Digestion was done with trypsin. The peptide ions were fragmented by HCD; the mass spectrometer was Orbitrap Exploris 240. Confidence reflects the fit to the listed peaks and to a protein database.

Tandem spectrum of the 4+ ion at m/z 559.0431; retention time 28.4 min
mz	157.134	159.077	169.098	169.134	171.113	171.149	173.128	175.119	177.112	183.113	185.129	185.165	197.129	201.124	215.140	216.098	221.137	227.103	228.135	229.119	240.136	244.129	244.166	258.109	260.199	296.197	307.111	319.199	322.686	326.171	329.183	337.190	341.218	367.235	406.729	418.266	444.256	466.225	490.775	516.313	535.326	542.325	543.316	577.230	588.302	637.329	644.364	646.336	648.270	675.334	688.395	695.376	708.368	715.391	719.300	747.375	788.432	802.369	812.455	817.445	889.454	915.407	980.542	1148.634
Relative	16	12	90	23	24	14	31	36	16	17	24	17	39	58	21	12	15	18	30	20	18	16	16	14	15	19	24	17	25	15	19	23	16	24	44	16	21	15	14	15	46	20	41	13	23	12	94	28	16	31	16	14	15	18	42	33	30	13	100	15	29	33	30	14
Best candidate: FGQEDAAPVVAPAPAPAPEVATK (confidence 99%)
Mods: none
Calculated mass: 2232.1426 Da
Explained intensity: 40%
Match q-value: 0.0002
Residues whose order the peaks leave open: F1-D5, P8-A11, P12-A13, P14-A15, P18-E19, A21-K23
Fragment annotation: 319.199 (y3+) | 418.266 (y4+) | 644.364 (y6+) | 322.686 (y6++) | 715.391 (y7+) | 812.455 (y8+) | 406.729 (y8++) | 980.542 (y10+) | 490.775 (y10++) | 1148.634 (y12+) | 577.230 (b5+) | 648.270 (b6+) | 719.300 (b7+) | 201.124 (y4-NH3++) | 240.136 (internal AAP) | 258.109 (internal DAA) | 296.197 (internal PVV) | 326.171 (internal PEV) | 337.190 (internal APAP) | 367.235 (internal APVV) | 535.326 (internal PVVAPA)